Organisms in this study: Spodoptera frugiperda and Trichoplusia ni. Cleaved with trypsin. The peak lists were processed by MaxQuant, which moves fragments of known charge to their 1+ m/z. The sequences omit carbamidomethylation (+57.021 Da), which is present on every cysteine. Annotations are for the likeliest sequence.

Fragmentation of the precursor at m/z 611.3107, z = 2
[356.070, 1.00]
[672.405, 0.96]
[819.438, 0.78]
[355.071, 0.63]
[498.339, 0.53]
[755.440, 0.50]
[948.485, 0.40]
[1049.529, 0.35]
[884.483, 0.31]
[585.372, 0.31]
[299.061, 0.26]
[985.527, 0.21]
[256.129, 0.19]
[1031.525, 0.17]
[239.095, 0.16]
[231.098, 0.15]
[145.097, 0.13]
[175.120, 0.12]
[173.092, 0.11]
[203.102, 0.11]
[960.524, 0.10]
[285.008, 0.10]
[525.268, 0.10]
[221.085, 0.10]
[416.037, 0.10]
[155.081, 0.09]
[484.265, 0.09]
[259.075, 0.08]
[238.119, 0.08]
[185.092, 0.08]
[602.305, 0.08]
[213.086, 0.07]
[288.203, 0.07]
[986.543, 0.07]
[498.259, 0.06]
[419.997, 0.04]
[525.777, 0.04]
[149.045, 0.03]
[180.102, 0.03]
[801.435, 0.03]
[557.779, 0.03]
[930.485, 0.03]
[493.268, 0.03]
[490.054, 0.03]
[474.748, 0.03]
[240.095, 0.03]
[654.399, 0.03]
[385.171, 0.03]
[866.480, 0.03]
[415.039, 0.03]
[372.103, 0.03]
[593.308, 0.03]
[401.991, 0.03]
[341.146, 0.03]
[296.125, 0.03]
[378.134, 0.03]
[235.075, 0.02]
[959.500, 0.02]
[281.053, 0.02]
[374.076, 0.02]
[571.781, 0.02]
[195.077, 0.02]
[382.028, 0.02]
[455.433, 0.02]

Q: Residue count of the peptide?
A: Number of residues: 11.

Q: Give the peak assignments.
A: 175.120 is y1 +R; 288.203 is y2 +L; 498.339 is y4 +PL; 585.372 is y5 +S; 672.405 is y6 +S; 819.438 is y7 +M[Oxidation]; 948.485 is y8 +E; 474.748 is y8²⁺; 1049.529 is y9 +T; 525.268 is y9²⁺; 173.092 is b2 +AT; 654.399 is y6-H2O; 755.440 is y7-CH4SO; 801.435 is y7-H2O; 884.483 is y8-CH4SO; 985.527 is y9-CH4SO; 1031.525 is y9-H2O; 493.268 is y9-CH4SO²⁺; 155.081 is b2-H2O; 256.129 is b3-H2O; 385.171 is b4-H2O; 145.097 is a2; 602.305 is parent-H2O²⁺; 185.092 is int(SP); 203.102 is int(TT); 213.086 is int(TE-H2O); 231.098 is int(TE); 235.075 is int(M[Oxidation]S); 378.134 is int(TEM[Oxidation])

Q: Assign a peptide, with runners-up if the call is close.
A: {"ATTEM[Oxidation]SSPLLR": 0.99}

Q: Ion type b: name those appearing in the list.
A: b2.

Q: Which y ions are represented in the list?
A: y1, y2, y4, y5, y6, y7, y8 and y9.

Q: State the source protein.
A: Uncharacterized protein LOC113493908 (LOC113493908, A0A7E5VHR1, Trichoplusia ni), residues 65 to 75; it is shared, with other genes numbering 2.

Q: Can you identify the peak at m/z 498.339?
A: m/z 498.339, ion y4, the last 4 residues (PLLR), charge 1+.